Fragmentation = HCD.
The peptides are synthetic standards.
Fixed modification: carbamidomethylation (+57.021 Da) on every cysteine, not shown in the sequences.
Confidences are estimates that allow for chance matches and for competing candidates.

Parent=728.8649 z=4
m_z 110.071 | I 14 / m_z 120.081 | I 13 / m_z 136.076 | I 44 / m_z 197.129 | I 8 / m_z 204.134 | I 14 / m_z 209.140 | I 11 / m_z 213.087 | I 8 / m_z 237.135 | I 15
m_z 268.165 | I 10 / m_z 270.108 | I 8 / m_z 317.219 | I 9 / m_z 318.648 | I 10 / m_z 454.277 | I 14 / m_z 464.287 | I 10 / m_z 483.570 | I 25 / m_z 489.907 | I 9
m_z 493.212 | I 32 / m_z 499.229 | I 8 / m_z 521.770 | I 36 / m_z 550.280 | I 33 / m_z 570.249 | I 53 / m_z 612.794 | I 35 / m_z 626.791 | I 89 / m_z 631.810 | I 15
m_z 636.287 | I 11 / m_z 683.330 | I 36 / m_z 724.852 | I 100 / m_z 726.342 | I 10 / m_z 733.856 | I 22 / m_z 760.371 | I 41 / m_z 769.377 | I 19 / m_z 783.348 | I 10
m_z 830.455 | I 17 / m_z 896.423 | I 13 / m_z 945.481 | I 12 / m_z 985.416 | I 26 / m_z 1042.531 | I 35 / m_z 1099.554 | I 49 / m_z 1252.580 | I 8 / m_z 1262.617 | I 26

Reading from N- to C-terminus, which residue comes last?
The residue is lysine (K).

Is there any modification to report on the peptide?
Negative.

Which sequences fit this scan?
HVFDHFSDPGLLTALYGPDFTQHLGK (0.99)

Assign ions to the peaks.
204.134  y2
317.219  y3
454.277  y4
830.455  y7
945.481  y8
1042.531  y9
521.770  y9(2+)
1099.554  y10
550.280  y10(2+)
1262.617  y11
631.810  y11(2+)
237.135  b2
499.229  b4
636.287  b5
318.648  b5(2+)
985.416  b8
493.212  b8(2+)
570.249  b10(2+)
1252.580  b11
626.791  b11(2+)
683.330  b12(2+)
733.856  b13(2+)
769.377  b14(2+)
724.852  b13-H2O(2+)
760.371  b14-H2O(2+)
209.140  a2
213.087  internal DP
268.165  internal PGL
270.108  internal DPG
110.071  Imm-H
120.081  Imm-F
136.076  Imm-Y